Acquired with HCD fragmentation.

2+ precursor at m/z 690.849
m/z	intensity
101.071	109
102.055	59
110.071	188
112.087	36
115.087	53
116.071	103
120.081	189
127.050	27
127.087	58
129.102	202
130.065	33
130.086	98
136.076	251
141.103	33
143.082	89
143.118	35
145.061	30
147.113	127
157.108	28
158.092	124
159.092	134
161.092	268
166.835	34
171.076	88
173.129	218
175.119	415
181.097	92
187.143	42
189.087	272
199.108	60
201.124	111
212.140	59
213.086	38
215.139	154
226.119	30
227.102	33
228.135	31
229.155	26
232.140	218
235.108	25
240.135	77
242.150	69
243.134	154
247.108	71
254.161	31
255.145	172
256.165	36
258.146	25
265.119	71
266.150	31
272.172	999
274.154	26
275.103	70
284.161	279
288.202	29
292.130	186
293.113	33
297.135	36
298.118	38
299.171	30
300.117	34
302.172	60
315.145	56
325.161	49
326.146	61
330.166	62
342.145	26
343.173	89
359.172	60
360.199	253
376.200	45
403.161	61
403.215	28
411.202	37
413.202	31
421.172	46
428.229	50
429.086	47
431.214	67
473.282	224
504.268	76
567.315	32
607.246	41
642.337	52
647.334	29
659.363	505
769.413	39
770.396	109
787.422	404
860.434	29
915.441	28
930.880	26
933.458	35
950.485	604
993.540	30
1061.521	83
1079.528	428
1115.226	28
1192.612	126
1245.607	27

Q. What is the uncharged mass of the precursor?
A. 1379.683 Da, i.e. (m/z − 1.00728) × 2.

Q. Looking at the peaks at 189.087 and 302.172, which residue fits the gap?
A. It works out to 113.085, which fits leucine or isoleucine (L/I) (residue mass 113.084).

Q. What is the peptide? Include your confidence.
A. TSIEYQWIQGR (almost certain, 99%)

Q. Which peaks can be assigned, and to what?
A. immonium Q at 101.071, immonium E at 102.055, immonium R-NH3 at 112.087, immonium Y at 136.076, y1-H2O at 157.108, y1-NH3 at 158.092, immonium W at 159.092, a2 at 161.092, b2-H2O at 171.076, internal-SI-CO at 173.129, y1 at 175.119, b2 at 189.087, internal-SI at 201.124, internal-IE-CO at 215.139, y2 at 232.140, internal-IQ at 242.150, internal-IE at 243.134, internal-EY-CO at 265.119, internal-EY-H2O at 275.103, b3-H2O at 284.161, internal-YQ at 292.130, internal-EY at 293.113, internal-IQG at 299.171, b3 at 302.172, internal-QW at 315.145, internal-SIE at 330.166, y3-NH3 at 343.173, y3 at 360.199, internal-EYQ-H2O at 403.161, b4-H2O at 413.202, internal-EYQ at 421.172, internal-QWI at 428.229, b4 at 431.214, y4 at 473.282, y5-NH3 at 642.337, y5 at 659.363, y6-NH3 at 770.396, y6 at 787.422, y7-NH3 at 933.458, y7 at 950.485, y8-H2O at 1061.521, y8 at 1079.528, y9 at 1192.612

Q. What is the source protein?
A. Protein unc-13 homolog D (UNC13D, Q70J99), residues 376 to 386.

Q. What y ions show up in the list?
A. y1, y2, y3, y4, y5, y6, y7, y8 and y9.

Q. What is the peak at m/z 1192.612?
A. Ion: y9. m/z: 1192.612. Corresponds to the last 9 residues (IEYQWIQGR), charge 1+.

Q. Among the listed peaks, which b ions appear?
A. b2, b3 and b4.